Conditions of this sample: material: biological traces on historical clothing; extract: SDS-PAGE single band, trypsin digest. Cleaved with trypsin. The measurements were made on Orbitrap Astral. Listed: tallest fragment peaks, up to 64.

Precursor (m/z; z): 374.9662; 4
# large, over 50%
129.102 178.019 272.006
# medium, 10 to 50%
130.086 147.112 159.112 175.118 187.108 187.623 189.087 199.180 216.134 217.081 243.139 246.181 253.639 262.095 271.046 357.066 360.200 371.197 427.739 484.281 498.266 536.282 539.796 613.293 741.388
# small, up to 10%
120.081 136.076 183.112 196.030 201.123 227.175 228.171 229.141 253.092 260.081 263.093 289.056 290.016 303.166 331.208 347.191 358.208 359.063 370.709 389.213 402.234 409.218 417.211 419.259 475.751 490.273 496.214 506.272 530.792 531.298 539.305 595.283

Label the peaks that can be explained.
| m/z | ion |
|---|---|
| 147.112 | y1 +K |
| 246.181 | y2 +V |
| 498.266 | y4 +HD |
| 613.293 | y5 +D |
| 741.388 | y6 +K |
| 371.197 | y6(2+) |
| 427.739 | y7(2+) +I |
| 484.281 | y8(2+) +L |
| 216.134 | b2 +SK |
| 303.166 | b3 +S |
| 402.234 | b4 +V |
| 129.102 | y1-18 |
| 130.086 | y1-17 |
| 228.171 | y2-18 |
| 595.283 | y5-18 |
| 539.305 | y9-18(2+) |
| 539.796 | y9-17(2+) |
| 370.709 | p-17(4+) |
| 496.214 | internal-KDHD |

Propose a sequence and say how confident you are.
SKSVQLIKDHDVK
Confidence in the match: 99%